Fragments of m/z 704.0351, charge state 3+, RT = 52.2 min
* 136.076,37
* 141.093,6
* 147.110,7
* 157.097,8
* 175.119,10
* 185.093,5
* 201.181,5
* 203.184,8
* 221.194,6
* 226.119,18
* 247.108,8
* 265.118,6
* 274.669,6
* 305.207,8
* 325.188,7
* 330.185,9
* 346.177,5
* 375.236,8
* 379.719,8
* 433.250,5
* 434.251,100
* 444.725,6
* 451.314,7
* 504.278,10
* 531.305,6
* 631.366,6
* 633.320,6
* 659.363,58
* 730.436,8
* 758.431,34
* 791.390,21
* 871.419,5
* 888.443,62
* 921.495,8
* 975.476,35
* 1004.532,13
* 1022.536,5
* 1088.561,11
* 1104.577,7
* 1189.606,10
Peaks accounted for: 136.076 -> imm(Y), 157.097 -> int(SP-CO), 175.119 -> y1, 185.093 -> int(SP), 226.119 -> int(PQ), 247.108 -> int(YT-H2O), 265.118 -> int(YT), 325.188 -> int(PQV), 375.236 -> y3, 434.251 -> b1, 444.725 -> y8++, 504.278 -> y4, 531.305 -> b2, 631.366 -> a3, 633.320 -> y5, 659.363 -> b3, 730.436 -> a4, 758.431 -> b4, 791.390 -> y7, 871.419 -> y8-NH3, 888.443 -> y8, 921.495 -> b5, 975.476 -> y9, 1004.532 -> b6-H2O, 1022.536 -> b6, 1088.561 -> y10, 1189.606 -> y11
Peptide: [iTRAQ8plex]-EPQVYTLSPSAEELSR, 99%
PTMs: an iTRAQ 8-plex tag on the N-terminus | Monoisotopic mass: 2109.0897 Da | Precursor error: -2.9 ppm | Matched intensity: 85% | Measured neutral mass: 2109.083 Da | Residues the ladder does not order: S10-A11, L14-S15

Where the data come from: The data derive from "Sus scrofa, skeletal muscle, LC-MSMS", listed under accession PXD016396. Species: Sus scrofa domesticus. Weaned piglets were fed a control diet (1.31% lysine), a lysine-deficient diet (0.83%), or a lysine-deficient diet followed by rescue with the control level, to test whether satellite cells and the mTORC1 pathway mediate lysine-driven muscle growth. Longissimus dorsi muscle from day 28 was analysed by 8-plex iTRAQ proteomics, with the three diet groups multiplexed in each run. Muscle lysed in SDS/urea buffer with PMSF, reduced with TCEP, alkylated with iodoacetamide, trypsin digested, iTRAQ 8-plex labelled, pooled and fractionated; nano-LC-MS/MS on an Orbitrap instrument. The protease here was trypsin. Data were collected with HCD fragmentation on Orbitrap Fusion.